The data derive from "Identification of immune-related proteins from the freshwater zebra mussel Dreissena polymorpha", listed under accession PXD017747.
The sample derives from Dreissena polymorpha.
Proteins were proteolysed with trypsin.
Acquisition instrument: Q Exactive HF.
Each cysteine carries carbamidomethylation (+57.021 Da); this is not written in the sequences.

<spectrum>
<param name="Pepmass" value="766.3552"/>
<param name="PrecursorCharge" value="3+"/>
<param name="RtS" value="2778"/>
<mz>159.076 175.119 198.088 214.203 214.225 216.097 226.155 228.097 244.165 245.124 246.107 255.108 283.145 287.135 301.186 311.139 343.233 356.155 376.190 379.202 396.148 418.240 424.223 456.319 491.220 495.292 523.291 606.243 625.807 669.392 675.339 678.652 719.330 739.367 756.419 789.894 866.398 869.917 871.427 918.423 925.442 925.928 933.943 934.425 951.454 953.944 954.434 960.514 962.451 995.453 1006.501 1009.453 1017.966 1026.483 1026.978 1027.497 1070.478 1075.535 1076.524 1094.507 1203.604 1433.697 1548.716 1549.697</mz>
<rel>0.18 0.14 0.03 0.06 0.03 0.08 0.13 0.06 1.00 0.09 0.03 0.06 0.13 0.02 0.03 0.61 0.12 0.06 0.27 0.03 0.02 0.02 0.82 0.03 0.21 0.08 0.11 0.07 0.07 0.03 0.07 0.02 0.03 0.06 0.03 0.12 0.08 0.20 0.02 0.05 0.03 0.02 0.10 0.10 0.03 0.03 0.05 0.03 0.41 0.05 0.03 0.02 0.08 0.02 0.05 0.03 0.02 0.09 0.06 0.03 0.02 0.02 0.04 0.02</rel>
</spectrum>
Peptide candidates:
#1 TGSQGQCTQVRVEFIDDSNR | almost certain
Chemical formula: C92H149N31O36S
Calculated monoisotopic mass: 2296.0502 Da
Cleavages seen: 17 of 19
Measured neutral mass: 2296.044 Da
Residues the ladder does not order: T1-G2, S18-N19
Matched peaks: y1 at 175.12; y3 at 376.19; y4 at 491.22; y5 at 606.24; y6 at 719.33; y7 at 866.40; y8 at 995.45; y9 at 1094.51; y10++ at 625.81; y11++ at 675.34; y12++ at 739.37; y13++ at 789.89; y14++ at 869.92; y15++ at 933.94; y16++ at 962.45; y17++ at 1026.48; b2 at 159.08; b3 at 246.11; y16-NH3++ at 953.94; y17-NH3++ at 1017.97; b3-H2O at 228.10; b4-H2O at 356.16; y17++ isotope at 1026.98